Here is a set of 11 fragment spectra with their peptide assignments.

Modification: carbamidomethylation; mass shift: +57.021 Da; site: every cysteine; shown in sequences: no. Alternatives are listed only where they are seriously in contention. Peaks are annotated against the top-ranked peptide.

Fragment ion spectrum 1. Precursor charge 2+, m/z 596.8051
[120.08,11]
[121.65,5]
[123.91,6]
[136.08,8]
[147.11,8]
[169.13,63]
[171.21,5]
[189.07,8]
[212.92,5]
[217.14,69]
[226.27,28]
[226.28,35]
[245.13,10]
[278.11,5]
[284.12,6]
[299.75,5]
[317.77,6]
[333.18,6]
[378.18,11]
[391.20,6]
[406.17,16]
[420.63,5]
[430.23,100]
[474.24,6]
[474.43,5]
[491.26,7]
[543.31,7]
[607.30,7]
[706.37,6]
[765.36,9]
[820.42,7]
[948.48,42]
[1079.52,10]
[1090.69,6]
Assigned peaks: 136.08 imm. Y | 147.11 y1 | 189.07 internal-MG | 217.14 a2 | 245.13 b2 | 278.11 internal-NY | 284.12 internal-PGE | 333.18 y3 | 391.20 internal-NYI | 406.17 internal-GANY | 430.23 y4 | 543.31 y5 | 706.37 y6 | 820.42 y7 | 948.48 y9 | 1079.52 y10
Proposed peptide: IMGANYIPGEK (0.99)

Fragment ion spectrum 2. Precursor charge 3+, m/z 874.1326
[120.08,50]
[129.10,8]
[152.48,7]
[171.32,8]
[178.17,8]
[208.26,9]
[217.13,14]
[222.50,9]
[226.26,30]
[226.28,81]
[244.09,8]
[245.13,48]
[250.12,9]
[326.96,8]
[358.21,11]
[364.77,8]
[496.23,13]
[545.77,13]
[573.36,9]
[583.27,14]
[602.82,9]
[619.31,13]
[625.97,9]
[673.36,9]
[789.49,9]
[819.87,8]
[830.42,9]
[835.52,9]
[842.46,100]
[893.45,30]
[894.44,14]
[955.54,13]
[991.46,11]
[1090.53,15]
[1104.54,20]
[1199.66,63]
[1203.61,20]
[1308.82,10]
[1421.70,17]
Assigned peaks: 120.08 imm. F | 129.10 y1-18 | 217.13 internal-PF-28 | 245.13 internal-PF | 358.21 internal-PFI | 573.36 y5 | 583.27 internal-PGDLAE | 673.36 b6 | 842.46 y8 | 893.45 b8 | 955.54 y9 | 1104.54 b11 | 1199.66 y11 | 1203.61 b12 | 1421.70 b14
Proposed peptide: LPPHEVGYPGGVFAPFIPGDLAELK (0.90)

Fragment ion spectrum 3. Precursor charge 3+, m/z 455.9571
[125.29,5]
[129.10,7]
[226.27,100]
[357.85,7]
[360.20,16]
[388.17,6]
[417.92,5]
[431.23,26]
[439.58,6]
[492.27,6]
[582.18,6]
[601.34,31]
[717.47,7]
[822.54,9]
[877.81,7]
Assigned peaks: 360.20 y4 | 431.23 y5 | 601.34 y7 | 822.54 b8
Proposed peptide: VKPTILLGLAGAGR (0.90)

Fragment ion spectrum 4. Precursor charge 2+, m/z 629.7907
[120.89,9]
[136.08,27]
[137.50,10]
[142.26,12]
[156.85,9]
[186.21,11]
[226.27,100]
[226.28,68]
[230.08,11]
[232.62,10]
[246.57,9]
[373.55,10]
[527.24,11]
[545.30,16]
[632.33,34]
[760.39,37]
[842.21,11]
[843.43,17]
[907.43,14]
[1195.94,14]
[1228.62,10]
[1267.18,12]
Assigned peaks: 136.08 imm. Y | 527.24 y8-17(2+) | 545.30 y4 | 632.33 y5 | 760.39 y6 | 843.43 y7-64 | 907.43 y7
Proposed peptide: STYM(+15.99)QSLQER (0.90)

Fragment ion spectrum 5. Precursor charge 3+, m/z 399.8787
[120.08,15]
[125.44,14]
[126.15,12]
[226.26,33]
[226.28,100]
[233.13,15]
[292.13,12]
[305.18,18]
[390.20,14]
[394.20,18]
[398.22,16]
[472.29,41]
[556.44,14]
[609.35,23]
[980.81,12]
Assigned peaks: 233.13 a2 | 305.18 y5(2+) | 394.20 p-17(3+) | 398.22 y6(2+) | 472.29 y4 | 609.35 y5
Proposed peptide: M(+15.99)LAAWHSIPR (0.90)

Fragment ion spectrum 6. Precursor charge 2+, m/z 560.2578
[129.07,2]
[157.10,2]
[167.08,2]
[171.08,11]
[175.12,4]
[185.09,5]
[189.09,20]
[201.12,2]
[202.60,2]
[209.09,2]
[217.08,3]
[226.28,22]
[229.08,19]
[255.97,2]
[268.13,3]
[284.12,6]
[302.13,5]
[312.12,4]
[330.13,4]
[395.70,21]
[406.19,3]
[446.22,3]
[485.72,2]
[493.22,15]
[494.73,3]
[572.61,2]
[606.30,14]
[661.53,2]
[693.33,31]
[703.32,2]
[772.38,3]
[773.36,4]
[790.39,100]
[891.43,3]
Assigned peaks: 157.10 internal-PS-28 | 167.08 internal-PS-18 | 175.12 y1 | 185.09 internal-PS | 189.09 internal-DT-28 | 201.12 internal-SL | 217.08 internal-DT | 229.08 b2 | 302.13 a3 | 312.12 b3-18 | 330.13 b3 | 395.70 y7(2+) | 406.19 y3 | 446.22 y8(2+) | 493.22 y4 | 494.73 y9-18(2+) | 606.30 y5 | 693.33 y6 | 772.38 y7-18 | 773.36 y7-17 | 790.39 y7 | 891.43 y8
Proposed peptide: (+42.01)-ADTPSLSCAR (0.99)

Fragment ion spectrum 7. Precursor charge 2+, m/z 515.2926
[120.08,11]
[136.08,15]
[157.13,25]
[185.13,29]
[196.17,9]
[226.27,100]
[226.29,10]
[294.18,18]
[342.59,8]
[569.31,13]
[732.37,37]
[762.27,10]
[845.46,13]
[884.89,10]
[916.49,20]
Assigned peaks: 120.08 imm. F | 136.08 imm. Y | 157.13 a2 | 185.13 b2 | 294.18 y2 | 569.31 y5 | 732.37 y6 | 845.46 y7 | 916.49 y8
Proposed peptide: IAIYGFAFK (0.99)

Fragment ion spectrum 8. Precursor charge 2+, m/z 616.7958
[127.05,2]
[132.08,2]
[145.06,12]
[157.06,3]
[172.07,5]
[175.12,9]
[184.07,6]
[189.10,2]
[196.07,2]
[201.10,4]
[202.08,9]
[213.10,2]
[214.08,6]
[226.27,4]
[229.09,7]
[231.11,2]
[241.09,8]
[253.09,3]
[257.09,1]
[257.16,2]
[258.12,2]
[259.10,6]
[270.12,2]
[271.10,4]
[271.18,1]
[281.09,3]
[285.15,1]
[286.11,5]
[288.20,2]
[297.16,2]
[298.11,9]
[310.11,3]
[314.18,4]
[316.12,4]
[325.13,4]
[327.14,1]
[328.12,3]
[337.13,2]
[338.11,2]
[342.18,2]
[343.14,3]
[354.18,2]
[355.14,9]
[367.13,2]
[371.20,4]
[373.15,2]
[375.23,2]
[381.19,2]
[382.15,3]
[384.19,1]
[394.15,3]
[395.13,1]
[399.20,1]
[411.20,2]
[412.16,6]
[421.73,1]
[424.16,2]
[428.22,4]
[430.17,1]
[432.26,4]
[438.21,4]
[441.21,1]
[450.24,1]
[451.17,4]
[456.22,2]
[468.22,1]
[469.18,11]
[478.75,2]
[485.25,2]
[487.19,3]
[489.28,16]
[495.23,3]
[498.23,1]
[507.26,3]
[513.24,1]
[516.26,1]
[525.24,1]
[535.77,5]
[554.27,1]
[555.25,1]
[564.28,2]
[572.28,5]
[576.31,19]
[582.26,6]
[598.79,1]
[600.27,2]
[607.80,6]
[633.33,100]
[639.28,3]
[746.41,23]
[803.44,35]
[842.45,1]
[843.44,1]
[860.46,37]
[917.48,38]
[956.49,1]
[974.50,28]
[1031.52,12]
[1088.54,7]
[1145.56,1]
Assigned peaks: 127.05 b2-18 | 145.06 b2 | 172.07 internal-GGG | 175.12 y1 | 184.07 b3-18 | 202.08 b3 | 229.09 internal-GGGG | 231.11 a4 | 241.09 b4-18 | 259.10 b4 | 298.11 b5-18 | 316.12 b5 | 342.18 y3-17 | 355.14 b6-18 | 373.15 b6 | 381.19 y7(2+) | 421.73 y8-18(2+) | 428.22 y4-18 | 450.24 y9-18(2+) | 478.75 y10-18(2+) | 507.26 y11-18(2+) | 516.26 y11(2+) | 535.77 y12-18(2+) | 564.28 y13-18(2+) | 607.80 p-18(2+) | 842.45 y8-18 | 860.46 y8 | 917.48 y9 | 956.49 y10-18 | 974.50 y10 | 1031.52 y11 | 1088.54 y12 | 1145.56 y13
Proposed peptide: SGGGGGVEVSSPSR (0.99)

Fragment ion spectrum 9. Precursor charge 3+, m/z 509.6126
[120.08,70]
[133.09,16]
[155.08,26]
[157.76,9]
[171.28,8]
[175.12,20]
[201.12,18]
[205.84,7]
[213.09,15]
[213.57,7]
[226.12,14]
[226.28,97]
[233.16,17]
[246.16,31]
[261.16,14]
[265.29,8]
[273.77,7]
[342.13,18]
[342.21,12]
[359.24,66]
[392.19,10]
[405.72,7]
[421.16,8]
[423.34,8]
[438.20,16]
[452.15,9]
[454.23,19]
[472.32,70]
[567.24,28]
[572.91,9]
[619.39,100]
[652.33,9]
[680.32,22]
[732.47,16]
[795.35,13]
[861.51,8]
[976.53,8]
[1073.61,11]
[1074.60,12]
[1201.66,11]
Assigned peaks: 120.08 imm. F | 155.08 internal-PG | 175.12 y1 | 201.12 a2 | 213.09 internal-DP | 226.12 internal-PGA | 233.16 internal-LF-28 | 246.16 y2 | 261.16 internal-LF | 342.13 internal-PDE | 342.21 y3-17 | 359.24 y3 | 438.20 internal-PGAPD | 454.23 b5 | 472.32 y4 | 567.24 internal-PGAPDE | 619.39 y5 | 732.47 y6 | 795.35 b8 | 861.51 y7 | 1201.66 y11
Proposed peptide: LDPGAPDELFILAR (0.99)

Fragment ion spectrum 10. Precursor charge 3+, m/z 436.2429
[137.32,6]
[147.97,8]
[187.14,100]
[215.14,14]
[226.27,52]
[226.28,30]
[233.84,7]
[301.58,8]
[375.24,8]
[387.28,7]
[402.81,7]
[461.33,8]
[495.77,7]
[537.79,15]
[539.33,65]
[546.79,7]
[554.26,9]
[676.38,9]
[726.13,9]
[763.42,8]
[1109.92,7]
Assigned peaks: 187.14 a2 | 215.14 b2 | 537.79 y10-18(2+) | 539.33 y5 | 546.79 y10(2+) | 676.38 y6 | 763.42 y7
Proposed peptide: TLESLSHPGIPR (0.90)

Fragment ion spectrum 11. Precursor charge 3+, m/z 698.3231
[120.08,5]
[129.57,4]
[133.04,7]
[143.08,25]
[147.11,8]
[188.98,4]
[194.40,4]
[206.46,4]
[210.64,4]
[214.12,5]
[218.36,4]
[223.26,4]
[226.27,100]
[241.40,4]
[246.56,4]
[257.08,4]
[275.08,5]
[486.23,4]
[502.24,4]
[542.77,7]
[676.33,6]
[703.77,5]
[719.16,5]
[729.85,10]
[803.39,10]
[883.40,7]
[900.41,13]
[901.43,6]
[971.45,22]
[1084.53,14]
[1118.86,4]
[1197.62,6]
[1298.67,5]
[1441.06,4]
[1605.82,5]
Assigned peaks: 120.08 imm. F | 133.04 imm. C(cam) | 143.08 b2 | 147.11 y1 | 214.12 b3 | 275.08 internal-NC | 486.23 y9(2+) | 542.77 y10(2+) | 676.33 y6 | 729.85 y13(2+) | 803.39 y14(2+) | 883.40 y15(2+) | 900.41 y8 | 971.45 y9 | 1084.53 y10 | 1197.62 y11 | 1298.67 y12
Proposed peptide: AAANCFCTLLASHSDNNVK (0.99)

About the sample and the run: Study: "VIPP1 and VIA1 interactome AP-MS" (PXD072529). Organisms in this study: Synechocystis sp. PCC 6803 and Chlamydomonas reinhardtii. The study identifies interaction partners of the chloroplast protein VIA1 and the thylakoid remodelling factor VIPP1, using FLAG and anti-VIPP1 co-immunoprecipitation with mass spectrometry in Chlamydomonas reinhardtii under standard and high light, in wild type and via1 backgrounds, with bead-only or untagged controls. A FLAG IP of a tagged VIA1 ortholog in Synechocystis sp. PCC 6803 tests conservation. Sample conditions: extract: co-immunoprecipitation eluate, in-gel trypsin digest. The peptides result from digestion with trypsin. Fragment ions were generated by HCD.